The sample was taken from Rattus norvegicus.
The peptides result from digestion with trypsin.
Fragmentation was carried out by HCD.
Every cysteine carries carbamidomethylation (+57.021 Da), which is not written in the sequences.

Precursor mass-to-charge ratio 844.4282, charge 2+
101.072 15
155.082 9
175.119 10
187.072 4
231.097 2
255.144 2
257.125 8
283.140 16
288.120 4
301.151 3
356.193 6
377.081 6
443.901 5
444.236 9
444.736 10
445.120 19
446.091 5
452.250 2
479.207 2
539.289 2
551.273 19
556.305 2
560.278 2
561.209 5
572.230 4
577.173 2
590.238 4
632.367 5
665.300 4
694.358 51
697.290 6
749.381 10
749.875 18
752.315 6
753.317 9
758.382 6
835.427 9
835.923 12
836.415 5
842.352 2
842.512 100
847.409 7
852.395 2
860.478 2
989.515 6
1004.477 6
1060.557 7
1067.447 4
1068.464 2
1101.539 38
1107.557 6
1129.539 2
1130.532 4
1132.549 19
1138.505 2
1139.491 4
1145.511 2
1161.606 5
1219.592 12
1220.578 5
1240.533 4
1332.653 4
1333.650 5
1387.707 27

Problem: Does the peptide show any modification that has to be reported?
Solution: The answer is no.

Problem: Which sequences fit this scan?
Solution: ATQPETAEEVTDLKR
Estimated probability: 0.99

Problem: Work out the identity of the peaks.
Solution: 101.072 = imm(Q) | 155.082 = b2-H2O+ | 175.119 = y1+ | 283.140 = b3-H2O+ | 301.151 = b3+ | 632.367 = y5+ | 694.358 = y12++ | 749.381 = y13-H2O++ | 749.875 = y13-NH3++ | 758.382 = y13++ | 835.427 = p-H2O++ | 835.923 = p-NH3++ | 860.478 = y7+ | 989.515 = y8+ | 1060.557 = y9+ | 1161.606 = y10+ | 1387.707 = y12+

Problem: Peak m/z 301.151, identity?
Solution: The annotation at m/z 301.151 is b3+, which stands for the first 3 residues (ATQ), charge 1+.

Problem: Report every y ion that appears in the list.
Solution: y1, y5, y7, y8, y9, y10, y12 and y13.

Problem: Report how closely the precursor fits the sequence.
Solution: Expected m/z 844.4285; deviation -0.4 ppm.